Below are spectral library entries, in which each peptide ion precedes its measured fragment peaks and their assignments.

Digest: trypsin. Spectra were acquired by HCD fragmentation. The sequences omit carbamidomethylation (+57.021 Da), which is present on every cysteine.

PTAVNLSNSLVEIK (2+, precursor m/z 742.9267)
110.072	263	?
120.082	410	?
129.103	420	y1-H2O
136.076	516	?
147.113	434	y1
171.113	588	a2
181.097	460	b2-H2O
185.167	305	?
186.125	213	int VN-CO
199.108	613	b2
214.119	741	int VN
229.119	212	int VE
234.126	401	?
252.134	628	b3-H2O
260.200	251	y2
270.146	646	b3
328.188	233	?
341.220	455	a4
343.161	908	?
369.218	365	b4
371.232	268	y3-H2O
389.244	212	y3
442.231	999	?
466.235	216	b5-NH3
541.302	266	?
586.335	304	?
765.397	354	?
827.470	637	?
860.451	202	?
889.501	738	y8
890.518	261	?
940.557	498	?
958.470	208	?
1002.587	258	y9
1023.486	203	?
1116.626	868	y10
1117.645	307	?
1215.706	282	y11
1273.650	221	?
1286.747	348	y12
Estimated confidence: high, 90%

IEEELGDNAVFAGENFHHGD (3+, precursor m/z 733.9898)
102.056	147	immonium E
120.081	472	immonium F
136.076	161	?
159.093	145	?
173.129	173	?
201.124	307	?
215.139	681	a2
227.104	107	?
241.083	141	int EE-H2O
243.134	736	b2
259.093	274	int EE
328.124	230	y3
358.136	184	int GDNA
372.178	174	b3
388.137	129	int EEE
412.183	104	?
465.184	206	y4
490.744	136	?
501.219	160	b4
580.781	166	?
581.279	698	?
583.393	145	?
711.301	120	?
716.381	120	?
717.376	283	?
726.302	137	y6
794.351	115	?
850.371	134	y16 2+
886.438	130	?
909.421	103	?
912.359	588	y8
940.413	153	?
971.429	194	b9
983.396	518	y9
1082.467	149	?
1130.467	999	y10
1152.572	113	?
1161.551	110	?
1229.538	305	y11
1238.569	137	?
Estimated confidence: very high, 99%